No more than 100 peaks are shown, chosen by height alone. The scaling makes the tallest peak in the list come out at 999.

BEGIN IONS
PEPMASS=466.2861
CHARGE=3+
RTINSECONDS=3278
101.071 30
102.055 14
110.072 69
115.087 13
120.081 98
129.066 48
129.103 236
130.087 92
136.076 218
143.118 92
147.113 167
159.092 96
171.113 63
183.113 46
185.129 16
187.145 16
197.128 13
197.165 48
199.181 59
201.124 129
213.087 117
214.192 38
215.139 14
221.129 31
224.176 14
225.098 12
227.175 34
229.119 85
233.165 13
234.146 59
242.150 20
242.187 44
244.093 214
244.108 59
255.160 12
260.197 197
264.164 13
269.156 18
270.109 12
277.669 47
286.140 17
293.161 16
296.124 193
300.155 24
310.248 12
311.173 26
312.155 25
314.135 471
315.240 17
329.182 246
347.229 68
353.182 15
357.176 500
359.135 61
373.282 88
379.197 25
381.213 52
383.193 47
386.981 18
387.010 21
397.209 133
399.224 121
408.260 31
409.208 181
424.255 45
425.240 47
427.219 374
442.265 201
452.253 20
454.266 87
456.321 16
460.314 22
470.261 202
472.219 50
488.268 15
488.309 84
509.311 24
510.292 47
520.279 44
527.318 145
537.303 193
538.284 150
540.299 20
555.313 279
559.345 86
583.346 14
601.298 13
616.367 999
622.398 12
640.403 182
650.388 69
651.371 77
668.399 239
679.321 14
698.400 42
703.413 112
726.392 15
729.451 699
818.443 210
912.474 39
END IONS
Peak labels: 147.113 (y1 +K); 260.197 (y2 +I); 373.282 (y3 +I); 187.145 (y3^2); 488.309 (y4 +D); 559.345 (y5 +A); 616.367 (y6 +G); 729.451 (y7 +L); 242.187 (b2 +KL); 454.266 (b4 +PD); 555.313 (b5 +T); 668.399 (b6 +I); 129.103 (y1-H2O); 130.087 (y1-NH3); 224.176 (b2-H2O); 537.303 (b5-H2O); 538.284 (b5-NH3); 269.156 (b5-H2O^2); 650.388 (b6-H2O); 651.371 (b6-NH3); 214.192 (a2); 527.318 (a5); 640.403 (a6); 242.150 (internal LGA); 244.093 (internal GAD); 296.124 (internal PDT-H2O); 300.155 (internal ADI); 314.135 (internal PDT); 357.176 (internal LGAD); 427.219 (internal LPDT)
Hits: {"KLPDTILGADIIK": 0.99}
PTMs: none
Formula: C64H113N15O19
Theoretical neutral mass: 1395.8337 Da
Precursor error: +2.0 ppm
Bonds covered: 10 of 12
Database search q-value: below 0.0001
Protein match: Pyrrolidone-carboxylate peptidase (pcp, A0A0B7GRI8)
Protein positions: 25-37
Stretches of unproven order: K1-L2, P3-D4

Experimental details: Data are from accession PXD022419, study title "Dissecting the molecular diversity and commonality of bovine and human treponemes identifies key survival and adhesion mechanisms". Recorded for this sample: organism: Treponema phagedenis; material: cell pellet. Enzymatic digestion was performed using trypsin. Spectra from Q Exactive.